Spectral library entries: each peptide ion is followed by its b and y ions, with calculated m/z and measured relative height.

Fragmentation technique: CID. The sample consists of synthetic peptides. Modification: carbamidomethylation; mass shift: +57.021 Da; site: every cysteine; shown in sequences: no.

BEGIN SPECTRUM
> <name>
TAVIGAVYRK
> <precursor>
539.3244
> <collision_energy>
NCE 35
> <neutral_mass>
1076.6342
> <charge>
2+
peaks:
173.092[13%] = b2
272.160[37%] = b3
303.214[3%] = y2
318.695[1%] = y5++
347.206[6%] = y6++
385.245[8%] = b4
403.748[28%] = y7++
442.266[3%] = b5
453.282[60%] = y8++
466.277[16%] = y3
488.801[6%] = y9++
513.303[9%] = b6
565.346[20%] = y4
612.372[4%] = b7
636.383[21%] = y5
693.404[100%] = y6
775.435[1%] = b8
806.488[45%] = y7
905.557[9%] = y8
931.536[7%] = b9
END SPECTRUM

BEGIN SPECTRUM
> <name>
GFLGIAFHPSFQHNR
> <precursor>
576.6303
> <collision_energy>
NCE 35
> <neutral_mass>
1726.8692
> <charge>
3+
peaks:
205.097[8%] = b2
318.181[8%] = b3
375.203[7%] = b4
443.220[6%] = y7++
470.756[4%] = b9++
488.287[13%] = b5
511.749[7%] = y8++
559.324[10%] = b6
585.284[5%] = y9++
620.802[37%] = y10++
677.344[30%] = y11++
705.855[59%] = y12++
706.392[100%] = b7
762.397[71%] = y13++
843.451[2%] = b8
885.433[6%] = y7
END SPECTRUM

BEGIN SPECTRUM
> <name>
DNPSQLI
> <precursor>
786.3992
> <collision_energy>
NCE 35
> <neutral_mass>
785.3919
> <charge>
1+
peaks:
373.245[2%] = y3
414.162[2%] = b4
542.221[15%] = b5
557.329[48%] = y5
655.305[100%] = b6
671.372[2%] = y6
END SPECTRUM

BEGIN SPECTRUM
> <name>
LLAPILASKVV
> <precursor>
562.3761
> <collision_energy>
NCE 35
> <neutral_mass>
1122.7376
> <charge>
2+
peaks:
217.155[4%] = y2
227.175[12%] = b2
298.213[9%] = b3
345.250[3%] = y3
395.265[2%] = b4
413.773[10%] = y8++
432.282[6%] = y4
449.292[14%] = y9++
454.302[33%] = b9++
503.319[7%] = y5
503.837[100%] = b10++
505.834[5%] = y10++
508.349[15%] = b5
616.403[18%] = y6
621.433[7%] = b6
692.471[7%] = b7
779.503[4%] = b8
826.540[28%] = y8
897.577[16%] = y9
907.598[29%] = b9
1006.666[19%] = b10
1010.661[2%] = y10
END SPECTRUM